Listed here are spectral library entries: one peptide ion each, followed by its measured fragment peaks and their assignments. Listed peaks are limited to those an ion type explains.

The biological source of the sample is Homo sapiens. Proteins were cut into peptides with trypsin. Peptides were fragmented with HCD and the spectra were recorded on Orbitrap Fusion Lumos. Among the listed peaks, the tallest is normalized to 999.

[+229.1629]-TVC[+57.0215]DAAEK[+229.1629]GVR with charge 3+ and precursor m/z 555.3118
158.091,116 (y1-NH3)
175.117,420 (y1)
230.169,981 (tag ion)
303.220,73 (a1)
331.215,187 (b1)
344.733,192 (y4^2)
430.283,247 (b2)
480.292,999 (y7^2)
617.819,134 (y9^2)
667.355,270 (b8^2)
695.868,295 (b9^2)
705.337,614 (b4)
745.401,120 (b10^2)
776.379,118 (b5)
847.413,124 (b6)
Posterior probability: 0.99

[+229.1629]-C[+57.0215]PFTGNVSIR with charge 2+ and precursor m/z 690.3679
120.081,109 (immonium F)
158.092,64 (y1-NH3)
175.119,381 (y1)
230.170,893 (tag ion)
362.206,526 (a1)
390.201,513 (b1)
616.308,71 (b3-H2O)
634.321,70 (b3)
645.365,96 (y6)
681.368,85 (precursor-H2O^2)
735.367,98 (b4)
746.417,103 (y7)
792.391,103 (b5)
893.479,100 (y8)
906.429,273 (b6)
973.506,77 (y9-NH3)
990.529,999 (y9)
1005.500,114 (b7)
1074.507,57 (b8-H2O)
1092.526,87 (b8)
1205.600,68 (b9)
Posterior probability: 0.99

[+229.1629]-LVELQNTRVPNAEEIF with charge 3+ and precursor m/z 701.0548
120.081,361 (immonium F)
166.086,108 (y1)
230.170,345 (tag ion)
279.171,74 (y2)
315.260,45 (a1)
343.255,152 (b1)
442.322,86 (b2)
571.366,194 (b3)
592.355,152 (b8^2)
641.889,73 (b9^2)
684.447,82 (b4)
747.436,220 (b11^2)
747.937,329 (b11^2 isotope)
773.949,95 (b12-H2O^2)
774.447,155 (b12-NH3^2)
782.955,178 (b12^2)
783.456,231 (b12^2 isotope)
812.506,59 (b5)
838.966,88 (b13-NH3^2)
847.475,418 (b13^2)
847.977,701 (b13^2 isotope)
903.489,54 (b14-NH3^2)
911.998,516 (b14^2)
912.498,999 (b14^2 isotope)
Posterior probability: 0.99

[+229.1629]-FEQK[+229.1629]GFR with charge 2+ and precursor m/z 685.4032
158.092,32 (y1-NH3)
175.119,375 (y1)
230.170,455 (tag ion)
349.245,41 (a1)
361.198,106 (y3-H2O)
377.239,70 (b1)
379.209,41 (y3)
432.766,77 (y5^2)
506.282,85 (b2)
524.812,30 (b5^2)
606.341,78 (a3)
634.339,54 (b3)
676.399,117 (precursor-H2O^2)
676.888,999 (precursor-NH3^2)
847.493,32 (y5-NH3)
864.522,99 (y5)
976.537,36 (y6-NH3)
991.592,30 (b4)
993.565,101 (y6)
1048.623,43 (b5)
Posterior probability: 0.99

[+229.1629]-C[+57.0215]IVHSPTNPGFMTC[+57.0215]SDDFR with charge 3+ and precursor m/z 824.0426
110.071,304 (immonium H)
120.080,90 (immonium F)
155.081,148 (int. PG)
175.119,150 (y1)
230.170,290 (tag ion)
295.140,71 (int. PTN-H2O)
302.150,124 (int. PGF)
313.150,100 (int. PTN)
322.188,889 (y2)
370.210,277 (b4^2)
390.202,313 (b1)
404.719,108 (b5-H2O^2)
413.726,417 (b5^2)
437.217,134 (y3)
462.253,109 (b6^2)
475.290,160 (a2)
503.286,550 (b2)
503.774,126 (b7-H2O^2)
560.793,102 (b8-H2O^2)
602.354,999 (b3)
638.319,111 (b10-NH3^2)
639.275,96 (y5)
739.414,370 (b4)
799.299,102 (y6)
826.445,370 (b5)
900.351,213 (y7)
1031.392,236 (y8)
1178.463,105 (y9)
1235.493,159 (y10)
1332.534,401 (y11)
Posterior probability: 0.99